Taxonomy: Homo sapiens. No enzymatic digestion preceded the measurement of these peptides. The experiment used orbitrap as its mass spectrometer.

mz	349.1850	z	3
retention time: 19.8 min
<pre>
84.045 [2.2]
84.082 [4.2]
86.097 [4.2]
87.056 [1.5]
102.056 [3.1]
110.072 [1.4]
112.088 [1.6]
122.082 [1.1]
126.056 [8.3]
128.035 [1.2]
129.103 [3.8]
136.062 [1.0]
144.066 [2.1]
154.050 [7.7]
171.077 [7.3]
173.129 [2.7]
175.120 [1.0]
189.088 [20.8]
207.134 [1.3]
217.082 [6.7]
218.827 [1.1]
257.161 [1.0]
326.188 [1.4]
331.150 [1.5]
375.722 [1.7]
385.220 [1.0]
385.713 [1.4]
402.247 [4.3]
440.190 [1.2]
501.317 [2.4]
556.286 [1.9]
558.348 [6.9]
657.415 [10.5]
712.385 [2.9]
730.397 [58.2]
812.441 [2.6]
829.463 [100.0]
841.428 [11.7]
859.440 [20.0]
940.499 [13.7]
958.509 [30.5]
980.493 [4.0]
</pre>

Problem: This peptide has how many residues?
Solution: Length: 9 residues.

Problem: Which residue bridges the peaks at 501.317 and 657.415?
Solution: For a gap of 156.098, the match is arginine (R), with residue mass 156.101.

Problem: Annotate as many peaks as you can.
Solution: {"y3": 402.247, "y4": 501.317, "y5": 657.415, "y7": 829.463, "y8": 958.509, "b2": 217.082, "y2-NH3": 257.161, "y3-NH3": 385.220, "y7-NH3": 812.441, "y8-H2O": 940.499, "a2": 189.088, "imm E-H2O": 84.045, "imm E": 102.056, "imm R-NH3": 112.088}

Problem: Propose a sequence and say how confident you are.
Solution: SEGDRVQRV - 99%

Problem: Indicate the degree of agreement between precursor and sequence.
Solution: Since the calculated m/z is 349.1843, the error works out to +1.9 ppm.